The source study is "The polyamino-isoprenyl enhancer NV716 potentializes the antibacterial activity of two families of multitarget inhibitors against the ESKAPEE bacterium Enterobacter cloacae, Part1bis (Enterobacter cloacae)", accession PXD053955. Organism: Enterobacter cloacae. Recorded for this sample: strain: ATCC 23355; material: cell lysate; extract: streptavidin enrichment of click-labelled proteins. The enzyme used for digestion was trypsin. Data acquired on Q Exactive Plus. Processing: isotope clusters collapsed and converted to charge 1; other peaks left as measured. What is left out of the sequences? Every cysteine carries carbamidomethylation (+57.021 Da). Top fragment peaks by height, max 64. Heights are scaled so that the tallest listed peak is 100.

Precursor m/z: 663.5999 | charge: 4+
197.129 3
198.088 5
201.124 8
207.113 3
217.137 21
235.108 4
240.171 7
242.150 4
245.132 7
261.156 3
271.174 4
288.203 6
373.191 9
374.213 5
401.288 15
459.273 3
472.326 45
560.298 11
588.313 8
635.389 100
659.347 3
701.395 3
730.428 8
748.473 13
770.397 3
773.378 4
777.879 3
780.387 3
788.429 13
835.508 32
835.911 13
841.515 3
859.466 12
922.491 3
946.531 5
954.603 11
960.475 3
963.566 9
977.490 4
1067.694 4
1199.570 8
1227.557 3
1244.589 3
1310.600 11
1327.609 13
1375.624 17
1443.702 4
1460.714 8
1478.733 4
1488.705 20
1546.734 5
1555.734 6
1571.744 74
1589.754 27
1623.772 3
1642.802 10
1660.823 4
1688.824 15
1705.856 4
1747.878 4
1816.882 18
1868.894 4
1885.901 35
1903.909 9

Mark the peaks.
288.203: y2
401.288: y3
472.326: y4
635.389: y5
748.473: y6
835.508: y7
963.566: y8
245.132: b2
373.191: b3
1375.624: b11
1488.705: b12
1589.754: b13
1688.824: b14
1816.882: b15
1903.909: b16
271.174: y2-NH3
946.531: y8-NH3
1571.744: b13-H2O
835.911: b14-H2O++
1885.901: b16-H2O
217.137: a2
1460.714: a12
1660.823: a14
659.347: p-NH3++++
201.124: internal-TV
207.113: internal-YA-CO
235.108: internal-YA
242.150: internal-IQ

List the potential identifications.
MIQWQDLHHGELTVQSLYALLR [secure]

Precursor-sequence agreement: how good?
+0.6 ppm, based on a calculated m/z of 663.5995.

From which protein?
Protein ElaA (HWQ14_12165, A0A7H8UEP2), residues 1 to 22.